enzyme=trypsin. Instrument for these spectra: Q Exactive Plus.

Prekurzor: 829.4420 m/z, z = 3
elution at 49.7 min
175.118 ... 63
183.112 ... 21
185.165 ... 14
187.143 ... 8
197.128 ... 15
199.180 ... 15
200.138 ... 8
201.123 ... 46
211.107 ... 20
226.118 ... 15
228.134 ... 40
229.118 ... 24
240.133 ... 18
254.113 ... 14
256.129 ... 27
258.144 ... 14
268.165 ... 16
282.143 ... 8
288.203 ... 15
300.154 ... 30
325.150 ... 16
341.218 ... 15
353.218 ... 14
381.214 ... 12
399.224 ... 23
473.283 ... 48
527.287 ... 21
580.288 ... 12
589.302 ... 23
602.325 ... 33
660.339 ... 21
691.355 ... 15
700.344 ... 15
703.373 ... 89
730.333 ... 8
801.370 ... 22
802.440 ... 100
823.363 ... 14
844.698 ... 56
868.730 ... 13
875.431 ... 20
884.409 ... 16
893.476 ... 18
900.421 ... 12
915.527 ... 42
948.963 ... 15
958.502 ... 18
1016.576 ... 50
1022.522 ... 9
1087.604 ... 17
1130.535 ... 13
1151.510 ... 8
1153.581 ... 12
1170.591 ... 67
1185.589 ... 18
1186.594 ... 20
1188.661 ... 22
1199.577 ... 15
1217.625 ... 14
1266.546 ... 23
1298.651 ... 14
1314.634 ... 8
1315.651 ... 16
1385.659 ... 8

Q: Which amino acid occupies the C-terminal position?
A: Arginine [R].

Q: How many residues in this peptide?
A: Number of residues: 24.

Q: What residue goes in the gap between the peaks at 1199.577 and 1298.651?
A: Gap: 99.074 | Match: valine (V) | Residue mass: 99.068

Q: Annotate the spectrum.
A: y1 175.12 | int. VQ-CO 200.14 | a2 201.12 | b2-H2O 211.11 | int. VQ 228.13 | b2 229.12 | int. GVT-H2O 240.13 | int. GVT 258.14 | b3-H2O 282.14 | y2 288.20 | b3 300.15 | b4-H2O 381.21 | b4 399.22 | y4 473.28 | y5 602.33 | b14-H2O++ 691.36 | y6 703.37 | y7 802.44 | y8 915.53 | y9 1016.58 | y10 1087.60 | y11 1188.66 | b12 1199.58 | b13 1298.65

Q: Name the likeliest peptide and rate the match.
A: EVAVVQKDDASGVTATLVTEGQLR (confidence 0.99)

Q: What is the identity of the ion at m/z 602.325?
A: m/z 602.325 = y5; the last 5 residues (EGQLR), charge 1+.

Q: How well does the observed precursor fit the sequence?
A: We calculate m/z 829.4414, so the error is +0.7 ppm.

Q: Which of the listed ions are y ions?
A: y1, y2, y4, y5, y6, y7, y8, y9, y10 and y11.